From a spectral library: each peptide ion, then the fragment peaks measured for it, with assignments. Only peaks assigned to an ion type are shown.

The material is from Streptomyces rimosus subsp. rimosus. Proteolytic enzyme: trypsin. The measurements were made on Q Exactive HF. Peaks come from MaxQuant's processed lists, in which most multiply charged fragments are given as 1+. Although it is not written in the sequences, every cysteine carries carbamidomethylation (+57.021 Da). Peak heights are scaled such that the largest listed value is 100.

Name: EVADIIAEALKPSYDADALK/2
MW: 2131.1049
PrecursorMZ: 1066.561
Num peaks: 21
147.113 15 y1
201.124 15 a2
229.118 11 b2
282.144 9 b3-H2O
300.155 11 b3
397.173 25 b4-H2O
415.183 39 b4
517.300 14 y5
528.268 34 b5
649.247 9 internal PSYDAD
841.429 22 b8
912.468 19 b9
961.470 18 y9-H2O
979.475 100 y9
1107.571 37 y10
1220.658 24 y11
1291.692 29 y12
1420.733 25 y13
1491.771 56 y14
1604.852 29 y15
2132.114 76 parent
Confidence: high, 99%